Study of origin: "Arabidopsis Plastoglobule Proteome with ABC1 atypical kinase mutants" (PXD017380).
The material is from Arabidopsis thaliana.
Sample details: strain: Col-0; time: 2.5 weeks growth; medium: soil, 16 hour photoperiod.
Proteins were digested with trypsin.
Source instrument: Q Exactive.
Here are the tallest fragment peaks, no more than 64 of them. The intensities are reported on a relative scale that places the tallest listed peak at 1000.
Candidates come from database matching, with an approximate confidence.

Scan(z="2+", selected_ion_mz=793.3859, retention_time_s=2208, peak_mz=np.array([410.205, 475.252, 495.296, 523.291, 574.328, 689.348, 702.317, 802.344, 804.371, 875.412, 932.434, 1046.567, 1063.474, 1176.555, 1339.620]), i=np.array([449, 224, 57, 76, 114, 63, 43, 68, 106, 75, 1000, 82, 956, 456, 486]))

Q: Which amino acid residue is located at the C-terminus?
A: K (lysine).

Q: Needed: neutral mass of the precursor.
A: 1584.757 Da, from (m/z − 1.00728) × 2.

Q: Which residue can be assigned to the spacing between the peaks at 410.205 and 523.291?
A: The spacing comes out at 113.086. That corresponds to leucine or isoleucine (L/I), residue mass 113.084.

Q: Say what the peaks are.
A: 475.252 is y4, 689.348 is y6 +DV, 804.371 is y7 +D, 875.412 is y8 +A, 932.434 is y9 +G, 1063.474 is y10 +M, 1176.555 is y11 +L, 1339.620 is y12 +Y, 410.205 is b3 +FVY, 523.291 is b4 +L, 495.296 is a4

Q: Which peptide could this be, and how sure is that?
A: FVYLMGADDVNVDK
Confidence: confident
Also possible: none close

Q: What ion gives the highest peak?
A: At m/z 932.434 the ion is y9, which denotes the last 9 residues (GADDVNVDK), charge 1+.

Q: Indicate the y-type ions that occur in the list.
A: y4, y6, y7, y8, y9, y10, y11 and y12.

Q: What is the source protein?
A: NADH dehydrogenase [ubiquinone] iron-sulfur protein 1, mitochondrial (EMB1467, Q9FGI6), residues 580 to 593 (not unique: other genes encoding it, 3).